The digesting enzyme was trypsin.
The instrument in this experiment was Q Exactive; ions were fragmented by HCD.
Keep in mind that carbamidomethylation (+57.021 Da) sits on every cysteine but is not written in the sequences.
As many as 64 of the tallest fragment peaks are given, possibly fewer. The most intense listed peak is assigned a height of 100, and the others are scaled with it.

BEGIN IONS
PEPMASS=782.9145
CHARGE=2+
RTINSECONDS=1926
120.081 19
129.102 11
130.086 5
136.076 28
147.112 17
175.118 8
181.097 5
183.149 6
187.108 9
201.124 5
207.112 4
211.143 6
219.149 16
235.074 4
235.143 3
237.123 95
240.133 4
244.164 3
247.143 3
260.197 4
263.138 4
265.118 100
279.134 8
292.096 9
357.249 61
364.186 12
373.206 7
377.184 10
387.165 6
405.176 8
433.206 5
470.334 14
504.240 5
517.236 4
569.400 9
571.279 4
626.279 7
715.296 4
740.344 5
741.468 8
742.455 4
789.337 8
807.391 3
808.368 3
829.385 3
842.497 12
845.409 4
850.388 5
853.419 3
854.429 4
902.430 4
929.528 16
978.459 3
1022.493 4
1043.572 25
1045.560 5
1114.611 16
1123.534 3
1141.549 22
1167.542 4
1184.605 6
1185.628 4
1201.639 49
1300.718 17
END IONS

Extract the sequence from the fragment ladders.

With m/z 782.9145 and charge 2+, the precursor has a neutral mass of 1563.814 Da.

y-ion series, C-terminus onward, starting at 19.018 (water plus a proton):
y1 147.112: +128.094 = K
y2 260.197: +113.085 = L/I
y3 357.249: +97.052 = P
y4 470.334: +113.085 = L/I
y5 569.400: +99.066 = V
y(n) 842.497: +273.097 = a gap that may be C(+57.02) + L/I, or S + W (this step gives no order)
y(n) 929.528: +87.031 = S
y(n) 1043.572: +114.044 = N
y(n) 1114.611: +71.039 = A
y(n) 1201.639: +87.028 = S
y(n) 1300.718: +99.079 = V
Last y ion to MH+: 264.10 = a gap that may be T + Y (this step gives no order)

Reading from the N-terminal end, the b series starts at a proton (1.007):
b2 265.118: +264.111 = a gap that may be T + Y (this step gives no order)
b3 364.186: +99.068 = V

What the steps support is {264.111}VSANS{273.097}VLPLK; they leave the rest open. I and L are not distinguished.

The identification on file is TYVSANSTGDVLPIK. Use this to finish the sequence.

- TY: calculated 264.111, observed 264.111
- TGD: calculated 273.096, observed 273.097
Calculated mass 1563.814 Da; observed 1563.814 Da.

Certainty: 0.99
Marked peaks: 147.11 -> y1 | 260.20 -> y2 | 357.25 -> y3 | 470.33 -> y4 | 569.40 -> y5 | 842.50 -> y8 | 929.53 -> y9 | 1043.57 -> y10 | 1114.61 -> y11 | 1201.64 -> y12 | 1300.72 -> y13 | 265.12 -> b2 | 364.19 -> b3 | 129.10 -> y1-H2O | 130.09 -> y1-NH3 | 1184.61 -> y12-NH3 | 433.21 -> b4-H2O | 504.24 -> b5-H2O | 237.12 -> a2 | 183.15 -> int(LP-CO) | 187.11 -> int(VS) | 211.14 -> int(LP) | 235.14 -> int(YV-CO) | 263.14 -> int(YV) | 136.08 -> immonium Y